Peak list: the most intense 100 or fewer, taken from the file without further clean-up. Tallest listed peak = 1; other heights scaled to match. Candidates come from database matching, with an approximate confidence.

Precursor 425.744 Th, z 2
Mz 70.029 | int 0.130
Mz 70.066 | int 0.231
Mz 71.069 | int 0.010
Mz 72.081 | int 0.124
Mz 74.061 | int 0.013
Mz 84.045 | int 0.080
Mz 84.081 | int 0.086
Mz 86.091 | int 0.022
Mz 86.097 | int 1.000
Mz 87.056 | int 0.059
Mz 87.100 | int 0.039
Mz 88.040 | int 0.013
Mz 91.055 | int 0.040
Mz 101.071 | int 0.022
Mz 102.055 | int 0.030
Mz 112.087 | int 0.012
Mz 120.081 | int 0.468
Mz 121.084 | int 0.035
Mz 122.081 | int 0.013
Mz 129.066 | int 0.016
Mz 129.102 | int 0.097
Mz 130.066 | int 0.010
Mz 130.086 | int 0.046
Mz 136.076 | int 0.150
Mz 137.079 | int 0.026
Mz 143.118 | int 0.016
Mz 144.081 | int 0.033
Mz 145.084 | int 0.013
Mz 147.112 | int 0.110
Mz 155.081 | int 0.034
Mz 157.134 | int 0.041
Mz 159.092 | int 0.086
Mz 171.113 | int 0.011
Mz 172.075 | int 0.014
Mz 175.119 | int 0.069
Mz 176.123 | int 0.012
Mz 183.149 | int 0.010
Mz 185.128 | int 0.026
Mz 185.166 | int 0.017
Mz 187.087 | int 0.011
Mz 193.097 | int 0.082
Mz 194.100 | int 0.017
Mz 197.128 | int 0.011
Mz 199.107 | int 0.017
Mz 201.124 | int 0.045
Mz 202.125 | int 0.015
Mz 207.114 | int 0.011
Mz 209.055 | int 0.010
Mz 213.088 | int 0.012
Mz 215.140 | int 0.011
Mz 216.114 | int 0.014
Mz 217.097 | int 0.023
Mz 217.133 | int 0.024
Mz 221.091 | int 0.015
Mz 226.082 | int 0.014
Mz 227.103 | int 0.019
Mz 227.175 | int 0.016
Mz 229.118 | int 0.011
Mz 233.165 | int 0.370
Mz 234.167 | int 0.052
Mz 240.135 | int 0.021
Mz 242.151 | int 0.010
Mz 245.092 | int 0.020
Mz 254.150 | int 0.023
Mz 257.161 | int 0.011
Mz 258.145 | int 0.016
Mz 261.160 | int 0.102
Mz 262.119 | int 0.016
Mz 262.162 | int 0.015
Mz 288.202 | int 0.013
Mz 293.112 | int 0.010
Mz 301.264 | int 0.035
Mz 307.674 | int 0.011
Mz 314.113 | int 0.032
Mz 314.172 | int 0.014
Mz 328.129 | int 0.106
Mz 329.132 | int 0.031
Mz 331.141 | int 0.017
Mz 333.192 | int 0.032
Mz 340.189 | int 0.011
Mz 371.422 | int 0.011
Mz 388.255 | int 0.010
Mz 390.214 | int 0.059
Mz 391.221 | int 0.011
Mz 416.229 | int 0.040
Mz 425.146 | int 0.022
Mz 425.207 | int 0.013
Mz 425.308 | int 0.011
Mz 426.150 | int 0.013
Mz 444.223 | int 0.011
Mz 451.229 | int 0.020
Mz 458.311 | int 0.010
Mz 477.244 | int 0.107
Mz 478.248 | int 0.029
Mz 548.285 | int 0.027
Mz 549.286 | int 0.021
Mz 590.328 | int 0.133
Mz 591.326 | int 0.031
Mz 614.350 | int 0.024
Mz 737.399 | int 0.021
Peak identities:
ion	m/z
imm(K-NH3)	84.081
imm(L/I)	86.097
imm(L/I) 13C	87.100
imm(F)	120.081
imm(F) 13C	121.084
y1-H2O	129.102
y1-NH3	130.086
y1	147.112
imm(W)	159.092
int. LS	201.124
int. LS 13C	202.125
a2	233.165
a2 13C	234.167
int. LSG-H2O	240.135
int. LSG	258.145
b2	261.160
b2 13C	262.162
int. SGW	331.141
y2	333.192
y3	390.214
y3 13C	391.221
int. LSGW	444.223
y4	477.244
y4 13C	478.248
y5	590.328
y5 13C	591.326
y6	737.399
First choice: LFLSGWK
P(correct): 0.98
Elemental formula: C43H63N9O9 | Calculated mass: 849.4749 Da | Share of listed intensity explained: 58% | Backbone bonds with an ion: 6 of 6 | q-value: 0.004 | Measured neutral mass: 849.473 Da

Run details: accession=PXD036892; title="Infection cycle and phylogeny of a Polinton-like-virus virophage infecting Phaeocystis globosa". The study isolates and characterises a virophage (PgVV-14T) that co-infects the alga Phaeocystis globosa together with the giant virus PgV-14T. Proteomics was done on purified viral particles, a virophage-only lysate, and infected versus control cells at early, middle and late infection (4, 6 and 8 h). Conditions of this sample: method: Q Exactive HF. Enzyme used for proteolysis: trypsin. The peptide ions were fragmented by HCD.